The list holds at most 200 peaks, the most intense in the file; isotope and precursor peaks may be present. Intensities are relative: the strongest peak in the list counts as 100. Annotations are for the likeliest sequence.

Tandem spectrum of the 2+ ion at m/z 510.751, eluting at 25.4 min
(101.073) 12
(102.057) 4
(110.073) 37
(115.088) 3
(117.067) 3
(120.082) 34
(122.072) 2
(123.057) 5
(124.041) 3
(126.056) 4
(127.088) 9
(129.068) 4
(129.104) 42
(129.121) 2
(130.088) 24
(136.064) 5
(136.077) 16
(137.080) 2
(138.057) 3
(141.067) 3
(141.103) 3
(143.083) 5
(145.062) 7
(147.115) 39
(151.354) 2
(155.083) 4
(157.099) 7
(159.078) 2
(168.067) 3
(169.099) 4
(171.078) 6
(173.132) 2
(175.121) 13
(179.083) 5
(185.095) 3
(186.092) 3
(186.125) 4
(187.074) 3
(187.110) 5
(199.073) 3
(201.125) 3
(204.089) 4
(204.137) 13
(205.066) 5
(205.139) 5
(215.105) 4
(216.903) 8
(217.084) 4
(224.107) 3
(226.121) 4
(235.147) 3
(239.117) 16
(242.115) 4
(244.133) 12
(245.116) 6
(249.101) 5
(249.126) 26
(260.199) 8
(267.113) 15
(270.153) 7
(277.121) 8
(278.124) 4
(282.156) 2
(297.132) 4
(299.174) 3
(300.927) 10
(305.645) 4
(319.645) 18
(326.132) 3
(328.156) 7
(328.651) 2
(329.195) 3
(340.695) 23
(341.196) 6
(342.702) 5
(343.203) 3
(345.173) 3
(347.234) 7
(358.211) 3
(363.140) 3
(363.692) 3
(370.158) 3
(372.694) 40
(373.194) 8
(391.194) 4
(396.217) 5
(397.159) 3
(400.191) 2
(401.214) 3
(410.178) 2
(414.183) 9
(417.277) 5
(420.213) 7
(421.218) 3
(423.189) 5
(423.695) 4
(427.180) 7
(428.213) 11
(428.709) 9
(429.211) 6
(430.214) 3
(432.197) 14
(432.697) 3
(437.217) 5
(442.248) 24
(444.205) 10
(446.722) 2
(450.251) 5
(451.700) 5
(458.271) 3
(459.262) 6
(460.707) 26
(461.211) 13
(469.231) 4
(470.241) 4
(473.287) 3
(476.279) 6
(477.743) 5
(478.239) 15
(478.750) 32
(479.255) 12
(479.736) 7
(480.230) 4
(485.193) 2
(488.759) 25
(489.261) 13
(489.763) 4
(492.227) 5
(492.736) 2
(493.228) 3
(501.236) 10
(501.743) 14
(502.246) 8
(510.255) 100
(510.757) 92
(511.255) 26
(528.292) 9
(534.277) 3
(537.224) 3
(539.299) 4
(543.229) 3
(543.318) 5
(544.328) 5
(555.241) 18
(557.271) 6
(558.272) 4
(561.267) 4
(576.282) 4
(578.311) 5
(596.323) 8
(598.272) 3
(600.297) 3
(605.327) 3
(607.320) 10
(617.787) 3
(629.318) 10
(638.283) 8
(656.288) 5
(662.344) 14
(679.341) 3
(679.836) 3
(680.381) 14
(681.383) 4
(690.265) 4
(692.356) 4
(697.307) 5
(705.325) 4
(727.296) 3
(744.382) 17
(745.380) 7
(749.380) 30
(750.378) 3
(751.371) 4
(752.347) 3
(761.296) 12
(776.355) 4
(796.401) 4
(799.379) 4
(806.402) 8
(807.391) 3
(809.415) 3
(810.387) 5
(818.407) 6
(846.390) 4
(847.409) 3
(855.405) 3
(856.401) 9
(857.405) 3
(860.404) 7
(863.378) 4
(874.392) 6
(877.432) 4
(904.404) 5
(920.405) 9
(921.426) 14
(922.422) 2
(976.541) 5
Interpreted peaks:
147.115	y1 +K
260.199	y2 +I
347.234	y3 +S
607.320	y5 +EM
744.382	y6 +H
372.694	y6^2+
437.217	y7^2+ +E
277.121	b2 +FE
414.183	b3 +H
543.229	b4 +E
761.296	b6 +MS
874.392	b7 +I
129.104	y1-18
130.088	y1-17
363.692	y6-18^2+
855.405	y7-18
856.401	y7-17
428.213	y7-18^2+
428.709	y7-17^2+
249.126	a2
846.390	a7
501.743	precursor-18^2+
461.211	int(EMSI)
102.057	imm E
110.073	imm H
120.082	imm F
373.194	y6^2+ M+1
429.211	y7-17^2+ M+1
502.246	precursor-18^2+ M+1
745.380	y6 M+1
857.405	y7-17 M+1
Sequence: FEHEMSIK (confidence 65%)

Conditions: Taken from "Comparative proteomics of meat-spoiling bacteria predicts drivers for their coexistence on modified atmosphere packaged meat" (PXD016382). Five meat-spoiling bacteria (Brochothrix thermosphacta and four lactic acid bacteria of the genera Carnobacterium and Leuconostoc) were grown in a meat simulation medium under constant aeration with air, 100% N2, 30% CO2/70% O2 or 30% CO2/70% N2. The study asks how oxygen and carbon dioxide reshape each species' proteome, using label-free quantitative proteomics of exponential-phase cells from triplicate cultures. Sample details: material: bacterial cells; medium: meat simulation medium; time: exponential growth phase. The protein sample was treated with trypsin for digestion. Instrument: Q Exactive HF-X (fragmentation by HCD).